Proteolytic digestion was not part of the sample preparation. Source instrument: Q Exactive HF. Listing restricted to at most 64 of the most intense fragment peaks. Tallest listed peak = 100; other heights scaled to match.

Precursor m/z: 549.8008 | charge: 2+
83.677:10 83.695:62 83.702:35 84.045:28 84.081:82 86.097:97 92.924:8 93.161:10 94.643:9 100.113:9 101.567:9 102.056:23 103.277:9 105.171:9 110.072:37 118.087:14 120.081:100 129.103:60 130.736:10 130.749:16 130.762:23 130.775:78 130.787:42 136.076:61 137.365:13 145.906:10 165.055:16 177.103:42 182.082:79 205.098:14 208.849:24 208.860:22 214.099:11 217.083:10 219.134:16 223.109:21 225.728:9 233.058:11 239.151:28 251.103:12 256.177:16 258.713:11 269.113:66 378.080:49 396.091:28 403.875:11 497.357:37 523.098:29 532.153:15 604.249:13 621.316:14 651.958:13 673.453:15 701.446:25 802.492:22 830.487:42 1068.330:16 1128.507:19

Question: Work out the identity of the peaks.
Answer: y1 at 182.082, y2 at 269.113, b2 at 256.177, b4 at 497.357, b6 at 701.446, b7 at 830.487, y2-H2O at 251.103, b2-NH3 at 239.151, a6 at 673.453, a7 at 802.492, imm. E-H2O at 84.045, imm. K-NH3 at 84.081, imm. L/I at 86.097, imm. E at 102.056, imm. F at 120.081, imm. Y at 136.076

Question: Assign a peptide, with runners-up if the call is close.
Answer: VRLKGFESY
Estimated probability: 0.99

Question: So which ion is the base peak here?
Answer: Ion: imm. F. m/z: 120.081. Corresponds to the immonium ion of phenylalanine.

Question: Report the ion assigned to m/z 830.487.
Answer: m/z 830.487 = b7; the first 7 residues (VRLKGFE), charge 1+.

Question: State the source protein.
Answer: Signal-induced proliferation-associated protein 1 (SIPA1, Q96FS4), residues 371 to 379.

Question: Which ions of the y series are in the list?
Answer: y1 and y2.